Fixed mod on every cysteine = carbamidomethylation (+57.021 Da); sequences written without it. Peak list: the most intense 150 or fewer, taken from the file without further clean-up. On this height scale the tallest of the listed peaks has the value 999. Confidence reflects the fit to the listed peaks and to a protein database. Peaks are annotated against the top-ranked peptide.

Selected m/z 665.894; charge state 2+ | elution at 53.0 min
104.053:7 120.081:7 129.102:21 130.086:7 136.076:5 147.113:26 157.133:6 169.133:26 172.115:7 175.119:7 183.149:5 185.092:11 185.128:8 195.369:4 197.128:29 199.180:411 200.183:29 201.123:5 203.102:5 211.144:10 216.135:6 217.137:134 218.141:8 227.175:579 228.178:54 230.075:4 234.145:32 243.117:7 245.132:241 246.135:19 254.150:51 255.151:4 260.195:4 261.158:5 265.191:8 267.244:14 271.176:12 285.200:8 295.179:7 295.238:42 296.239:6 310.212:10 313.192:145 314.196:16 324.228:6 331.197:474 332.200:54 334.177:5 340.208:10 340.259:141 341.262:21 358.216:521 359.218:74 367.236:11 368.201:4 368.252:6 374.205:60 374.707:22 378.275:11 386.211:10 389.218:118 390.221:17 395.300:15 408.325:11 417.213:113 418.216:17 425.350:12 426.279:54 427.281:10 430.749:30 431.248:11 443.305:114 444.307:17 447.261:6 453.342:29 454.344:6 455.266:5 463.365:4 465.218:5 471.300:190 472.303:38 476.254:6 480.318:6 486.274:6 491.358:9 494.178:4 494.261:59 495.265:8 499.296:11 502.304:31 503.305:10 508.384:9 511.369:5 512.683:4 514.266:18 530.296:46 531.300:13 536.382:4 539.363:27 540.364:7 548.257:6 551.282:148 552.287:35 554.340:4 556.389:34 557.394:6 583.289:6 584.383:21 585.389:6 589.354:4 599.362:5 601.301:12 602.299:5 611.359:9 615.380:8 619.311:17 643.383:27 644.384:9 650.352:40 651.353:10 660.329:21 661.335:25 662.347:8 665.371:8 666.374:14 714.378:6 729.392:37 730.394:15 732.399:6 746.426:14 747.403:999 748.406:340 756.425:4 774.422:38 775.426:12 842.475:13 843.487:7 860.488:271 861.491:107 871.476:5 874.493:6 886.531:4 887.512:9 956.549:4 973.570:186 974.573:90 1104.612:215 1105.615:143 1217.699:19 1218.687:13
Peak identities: 147.113 [y1 +K], 234.145 [y2 +S], 331.197 [y3 +P], 494.261 [y4 +Y], 551.282 [y5 +G], 650.352 [y6 +V], 747.403 [y7 +P], 374.205 [y7^2], 860.488 [y8 +L], 430.749 [y8^2], 973.570 [y9 +L], 1104.612 [y10 +M], 1217.699 [y11 +L], 227.175 [b2 +LL], 358.216 [b3 +M], 471.300 [b4 +L], 584.383 [b5 +L], 129.102 [y1-H2O], 130.086 [y1-NH3], 216.135 [y2-H2O], 476.254 [y4-H2O], 729.392 [y7-H2O], 842.475 [y8-H2O], 956.549 [y9-NH3], 340.208 [b3-H2O], 199.180 [a2], 443.305 [a4], 556.389 [a5], 169.133 [internal PV-CO], 183.149 [internal LP-CO], 185.092 [internal PS], 197.128 [internal PV], 211.144 [internal LP], 217.137 [internal LM-CO], 245.132 [internal LM], 254.150 [internal PVG], 310.212 [internal LPV], 324.228 [internal LLP], 367.236 [internal LPVG], 417.213 [internal PVGY], 455.266 [internal MLLP], 514.266 [internal PVGYP], 601.301 [internal PVGYPS], 104.053 [imm(M)], 136.076 [imm(Y)], 200.183 [a2 isotope], 218.141 [internal LM-CO isotope], 228.178 [b2 isotope], 246.135 [internal LM isotope], 255.151 [internal PVG isotope], 332.200 [y3 isotope], 359.218 [b3 isotope], 374.707 [y7^2 isotope], 418.216 [internal PVGY isotope], 431.248 [y8^2 isotope], 444.307 [a4 isotope], 472.303 [b4 isotope], 495.265 [y4 isotope], 552.287 [y5 isotope], 557.394 [a5 isotope], 585.389 [b5 isotope], 602.299 [internal PVGYPS isotope], 651.353 [y6 isotope], 730.394 [y7-H2O isotope], 748.406 [y7 isotope], 861.491 [y8 isotope], 974.573 [y9 isotope], 1105.615 [y10 isotope]
Call: LLMLLPVGYPSK
Chance of being right: 0.99
Mods: none
Chemical formula: C64H107N13O15S
Theoretical neutral mass: 1329.7730 Da
Intensity explained: 83%

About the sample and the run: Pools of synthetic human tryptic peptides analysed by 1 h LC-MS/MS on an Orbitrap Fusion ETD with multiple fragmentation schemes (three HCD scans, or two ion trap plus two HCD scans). Conditions of this sample: run type: standard. Method used for fragmentation: HCD. The peptides are synthetic standards.